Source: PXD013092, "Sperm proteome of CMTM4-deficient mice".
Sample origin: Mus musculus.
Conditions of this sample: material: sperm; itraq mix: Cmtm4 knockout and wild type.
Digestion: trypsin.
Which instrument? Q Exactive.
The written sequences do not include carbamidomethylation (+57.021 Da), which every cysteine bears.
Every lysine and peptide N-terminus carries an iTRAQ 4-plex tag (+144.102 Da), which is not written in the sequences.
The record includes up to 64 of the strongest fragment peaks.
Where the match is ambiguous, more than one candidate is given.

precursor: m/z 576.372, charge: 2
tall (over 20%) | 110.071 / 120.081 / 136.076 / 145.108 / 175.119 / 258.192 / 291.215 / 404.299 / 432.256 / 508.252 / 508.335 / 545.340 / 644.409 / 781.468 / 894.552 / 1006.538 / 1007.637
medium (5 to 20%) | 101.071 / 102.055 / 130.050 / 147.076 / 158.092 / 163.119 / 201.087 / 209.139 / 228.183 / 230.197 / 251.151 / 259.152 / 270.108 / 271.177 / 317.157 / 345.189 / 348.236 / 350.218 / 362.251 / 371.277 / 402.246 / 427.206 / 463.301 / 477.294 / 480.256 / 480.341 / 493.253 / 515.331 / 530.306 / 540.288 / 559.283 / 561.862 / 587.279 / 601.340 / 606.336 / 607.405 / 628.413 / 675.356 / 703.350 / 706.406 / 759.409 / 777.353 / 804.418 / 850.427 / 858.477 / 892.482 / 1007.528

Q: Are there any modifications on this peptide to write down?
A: No.

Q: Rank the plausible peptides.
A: ILHVLGSIR, probability 0.99

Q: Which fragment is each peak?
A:
ion	m/z
imm H	110.071
tag ion	145.108
y1-NH3	158.092
y1	175.119
a1	230.197
internal LH	251.151
b1	258.192
y2-NH3	271.177
internal LHV	350.218
b2	371.277
y4	432.256
internal LHVL	463.301
a3	480.341
b3	508.335
y5	545.340
b4	607.405
y6	644.409
y7	781.468
y8	894.552

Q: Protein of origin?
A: Actin-related protein 10 (Actr10, Q9QZB7), residues 255 to 263.

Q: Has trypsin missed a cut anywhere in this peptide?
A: Missed sites: 0.